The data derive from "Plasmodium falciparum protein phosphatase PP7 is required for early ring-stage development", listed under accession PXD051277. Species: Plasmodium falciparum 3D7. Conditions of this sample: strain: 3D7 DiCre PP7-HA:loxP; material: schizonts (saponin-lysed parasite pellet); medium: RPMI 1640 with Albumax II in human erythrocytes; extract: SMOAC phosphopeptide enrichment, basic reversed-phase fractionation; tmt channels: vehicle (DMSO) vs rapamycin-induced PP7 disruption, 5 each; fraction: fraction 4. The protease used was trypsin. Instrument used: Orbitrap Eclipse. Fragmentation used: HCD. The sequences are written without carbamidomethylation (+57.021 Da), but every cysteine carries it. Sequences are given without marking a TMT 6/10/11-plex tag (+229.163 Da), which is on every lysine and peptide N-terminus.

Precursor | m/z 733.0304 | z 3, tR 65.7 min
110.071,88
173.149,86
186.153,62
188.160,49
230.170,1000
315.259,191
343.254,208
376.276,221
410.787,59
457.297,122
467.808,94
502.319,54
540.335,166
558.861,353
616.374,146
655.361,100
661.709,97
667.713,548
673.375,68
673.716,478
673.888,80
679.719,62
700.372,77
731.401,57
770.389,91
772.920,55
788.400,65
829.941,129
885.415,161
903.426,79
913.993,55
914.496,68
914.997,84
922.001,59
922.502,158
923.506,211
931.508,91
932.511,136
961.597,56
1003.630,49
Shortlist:
1) INT(+79.97)DDDLS(+79.97)NSKK, near certain
Molecular formula: C78[13C]12H154N19[15N]3O36P2
Monoisotopic mass: 2196.0685 Da
Share of listed intensity explained: 54%
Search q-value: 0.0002
Protein's organism: Plasmodium falciparum
Neutral mass: 2196.069 Da
Identified fragments:
| m/z | ion |
|---|---|
| 230.170 | whole tag |
| 315.259 | a1 |
| 343.254 | b1 |
| 376.276 | y1 |
| 410.787 | y3++ |
| 457.297 | b2 |
| 467.808 | y4++ |
| 502.319 | y5-H3PO4++ |
| 540.335 | b3-H3PO4 |
| 558.861 | y6-H3PO4++ |
| 616.374 | y7-H3PO4++ |
| 655.361 | b4-H3PO4 |
| 673.888 | y8-H3PO4++ |
| 700.372 | prec-H3PO4+++ |
| 731.401 | y9-H3PO4++ |
| 770.389 | b5-H3PO4 |
| 885.415 | b6-H3PO4 |
| 1003.630 | y5-H3PO4 |